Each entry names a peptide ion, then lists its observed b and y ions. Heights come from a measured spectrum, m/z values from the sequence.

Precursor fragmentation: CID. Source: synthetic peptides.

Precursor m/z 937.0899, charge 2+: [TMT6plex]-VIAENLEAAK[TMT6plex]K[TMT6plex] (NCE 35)
	875.608: 100 [y4]
	998.572: 74 [b7]
	1004.650: 68 [y5]
	1544.941: 67 [y10]
	1431.857: 65 [y9]
	756.445: 62 [b5]
	1231.777: 60 [y7]
	804.571: 57 [y3]
	869.529: 57 [b6]
	642.402: 56 [b4]
	442.323: 53 [b2]
	733.534: 53 [y2]
	772.974: 49 [y10^2]
	1360.820: 41 [y8]
	329.239: 39 [b1]
	1069.609: 38 [b8]
	1497.904: 38 [b10]
	1117.734: 36 [y6]
	376.276: 35 [y1]
	513.360: 35 [b3]
	1140.646: 35 [b9]
	749.456: 34 [b10^2]
	616.392: 23 [y7^2]
	716.432: 14 [y9^2]
	559.371: 9 [y6^2]
	680.914: 6 [y8^2]
	502.829: 5 [y5^2]

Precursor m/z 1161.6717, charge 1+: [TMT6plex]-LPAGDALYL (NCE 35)
	1030.577: 100 [b8]
	683.393: 94 [b5]
	867.514: 93 [b7]
	819.425: 68 [y8]
	754.430: 41 [b6]
	343.254: 9 [b1]
	511.344: 6 [b3]
	568.366: 4 [b4]
	479.286: 2 [y4]
	440.307: 1 [b2]

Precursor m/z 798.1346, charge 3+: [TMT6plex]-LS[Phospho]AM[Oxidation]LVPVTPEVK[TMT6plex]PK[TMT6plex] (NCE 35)
	776.497: 100 [y10^2]
	726.963: 46 [y9^2]
	578.379: 28 [y6^2]
	473.328: 23 [y2]
	940.478: 19 [b6]
	376.276: 17 [y1]
	1155.750: 17 [y6]
	942.076: 14 [y13^2]
	628.903: 13 [y7^2]
	960.538: 13 [b13^2]
	465.331: 12 [y4^2]
	728.325: 8 [b4]
	841.409: 8 [b5]
	1452.919: 8 [y9]
	830.586: 7 [y3]
	906.557: 7 [y12^2]
	343.254: 6 [b1]
	833.039: 6 [y11^2]
	415.797: 5 [y3^2]
	1009.064: 5 [b14^2]
	678.437: 4 [y8^2]
	929.655: 4 [y4]
	1037.530: 4 [b7]
	1256.798: 4 [y7]
	529.852: 3 [y5^2]
	581.290: 3 [b3]
	1025.575: 3 [y14^2]
	1136.599: 3 [b8]
	510.253: 2 [b2]
	1058.697: 2 [y5]
	1237.646: 1 [b9]
	1355.866: 1 [y8]

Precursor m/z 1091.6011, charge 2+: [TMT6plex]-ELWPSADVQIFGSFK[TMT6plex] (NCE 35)
	1524.826: 100 [y12]
	658.376: 61 [b3]
	1028.525: 44 [b7]
	472.297: 39 [b2]
	1154.677: 38 [y8]
	814.466: 27 [y5]
	1055.609: 20 [y7]
	667.398: 18 [y4]
	359.213: 16 [b1]
	927.550: 14 [y6]
	376.276: 12 [y1]
	1710.905: 12 [y13]
	1255.652: 11 [b9]
	1368.736: 11 [b10]
	1269.704: 10 [y9]
	1127.593: 8 [b8]
	1340.741: 7 [y10]
	1515.804: 7 [b11]
	913.498: 6 [b6]
	1427.773: 6 [y11]
	523.344: 5 [y2]
	842.461: 5 [b5]
	855.956: 5 [y13^2]
	1823.989: 5 [y14]
	755.429: 4 [b4]
	1806.926: 4 [b14]
	610.376: 3 [y3]
	762.917: 2 [y12^2]
	1572.826: 2 [b12]
	1659.858: 2 [b13]

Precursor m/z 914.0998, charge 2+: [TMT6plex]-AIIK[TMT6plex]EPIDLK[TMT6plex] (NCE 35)
	1338.840: 100 [b8]
	489.360: 96 [y2]
	814.524: 59 [y5]
	1013.676: 54 [b5]
	669.924: 41 [b8^2]
	884.633: 32 [b4]
	764.000: 28 [y9^2]
	707.458: 18 [y8^2]
	1300.824: 17 [y7]
	943.566: 16 [y6]
	376.276: 14 [y1]
	414.291: 12 [b2]
	1223.813: 11 [b7]
	527.375: 10 [b3]
	1413.908: 10 [y8]
	604.387: 9 [y3]
	650.916: 8 [y7^2]
	1451.924: 8 [b9]
	301.207: 7 [b1]
	726.466: 6 [b9^2]
	1526.992: 4 [y9]
	507.342: 3 [b5^2]
	555.868: 2 [b6^2]
	612.410: 2 [b7^2]
	717.471: 1 [y4]
	1110.729: 1 [b6]

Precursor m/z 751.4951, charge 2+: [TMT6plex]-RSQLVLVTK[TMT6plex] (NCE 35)
	473.303: 100 [b2]
	477.323: 75 [y2]
	689.476: 69 [y4]
	376.276: 60 [y1]
	1025.667: 60 [b7]
	1116.719: 60 [y8]
	576.392: 51 [y3]
	926.598: 43 [b6]
	714.446: 32 [b4]
	813.514: 32 [b5]
	386.271: 29 [b1]
	1126.715: 25 [b8]
	788.544: 23 [y5]
	1029.687: 22 [y7]
	601.362: 12 [b3]
	901.628: 12 [y6]
	513.337: 11 [b7^2]
	463.803: 9 [b6^2]
	558.863: 8 [y8^2]
	407.261: 5 [b5^2]
	563.861: 5 [b8^2]
	515.347: 3 [y7^2]

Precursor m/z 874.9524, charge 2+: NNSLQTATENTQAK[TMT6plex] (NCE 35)
	1020.552: 100 [y7]
	790.462: 74 [y5]
	1192.637: 70 [y9]
	1091.589: 44 [y8]
	376.276: 42 [y1]
	447.313: 40 [y2]
	919.505: 40 [y6]
	676.419: 35 [y4]
	830.400: 35 [b8]
	1320.696: 30 [y10]
	1373.629: 30 [b13]
	575.371: 28 [y3]
	717.393: 28 [y11^2]
	729.353: 23 [b7]
	760.910: 21 [y12^2]
	1174.533: 19 [b11]
	557.268: 16 [b5]
	1073.486: 16 [b10]
	1302.592: 16 [b12]
	658.315: 14 [b6]
	959.443: 14 [b9]
	817.931: 12 [y13^2]
	429.209: 9 [b4]
	660.852: 9 [y10^2]
	316.125: 7 [b3]
	546.298: 7 [y8^2]
	1433.780: 7 [y11]
	1520.812: 5 [y12]
	510.780: 2 [y7^2]

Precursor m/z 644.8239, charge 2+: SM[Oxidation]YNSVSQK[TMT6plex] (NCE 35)
	591.366: 100 [y3]
	376.276: 34 [y1]
	698.281: 21 [b6]
	504.334: 20 [y2]
	777.467: 19 [y5]
	527.790: 18 [y7^2]
	690.435: 18 [y4]
	1054.573: 15 [y7]
	891.510: 12 [y6]
	599.213: 11 [b5]
	512.181: 10 [b4]
	601.308: 9 [y8^2]
	235.075: 7 [b2]
	913.372: 7 [b8]
	398.138: 6 [b3]
	785.313: 4 [b7]
	446.258: 1 [y6^2]

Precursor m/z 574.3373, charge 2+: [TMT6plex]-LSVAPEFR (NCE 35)
	322.187: 100 [y2]
	826.487: 95 [b6]
	600.392: 33 [b4]
	805.420: 20 [y7]
	529.355: 15 [b3]
	343.254: 11 [b1]
	430.286: 8 [b2]
	973.556: 8 [b7]
	175.119: 6 [y1]
	548.283: 6 [y4]
	619.320: 6 [y5]
	718.388: 5 [y6]
	697.445: 1 [b5]